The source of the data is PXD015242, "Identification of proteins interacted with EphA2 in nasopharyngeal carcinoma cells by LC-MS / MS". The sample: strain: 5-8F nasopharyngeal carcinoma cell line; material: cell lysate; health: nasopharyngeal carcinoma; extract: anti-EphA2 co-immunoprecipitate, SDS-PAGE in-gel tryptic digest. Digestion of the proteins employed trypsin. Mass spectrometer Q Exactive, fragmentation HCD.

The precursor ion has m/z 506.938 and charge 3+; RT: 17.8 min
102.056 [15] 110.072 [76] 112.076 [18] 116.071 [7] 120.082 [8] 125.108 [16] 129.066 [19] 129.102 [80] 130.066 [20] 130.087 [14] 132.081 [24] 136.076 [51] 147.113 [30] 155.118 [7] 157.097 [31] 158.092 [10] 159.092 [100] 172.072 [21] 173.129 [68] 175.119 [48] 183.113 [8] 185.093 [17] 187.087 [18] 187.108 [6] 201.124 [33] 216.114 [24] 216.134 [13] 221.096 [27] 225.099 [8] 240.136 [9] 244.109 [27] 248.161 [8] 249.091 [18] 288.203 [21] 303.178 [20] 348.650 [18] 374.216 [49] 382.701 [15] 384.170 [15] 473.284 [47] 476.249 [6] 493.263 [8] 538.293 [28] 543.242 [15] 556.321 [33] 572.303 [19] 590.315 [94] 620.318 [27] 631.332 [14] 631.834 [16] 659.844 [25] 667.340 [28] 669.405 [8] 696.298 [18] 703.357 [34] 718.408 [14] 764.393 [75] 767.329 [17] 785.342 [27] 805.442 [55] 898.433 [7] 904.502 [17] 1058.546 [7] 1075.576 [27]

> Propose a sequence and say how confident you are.
LSGWGNVSKPSGTTK
P(correct): 99%
Also possible: -

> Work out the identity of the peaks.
[(159.092, "W immonium"), (590.315, "y6"), (129.102, "y1-H2O"), (173.129, "a2"), (805.442, "y8"), (703.357, "y14^2"), (201.124, "b2"), (147.113, "y1"), (538.293, "y11^2"), (1075.576, "y11"), (659.844, "y13^2"), (572.303, "y6-H2O"), (904.502, "y9"), (631.834, "y12^2 isotope"), (130.087, "y1-NH3"), (631.332, "y12^2"), (718.408, "y7"), (240.136, "b3-H2O"), (248.161, "y2"), (183.113, "b2-H2O"), (493.263, "y5"), (116.071, "y2-NH3^2"), (1058.546, "y11-NH3")]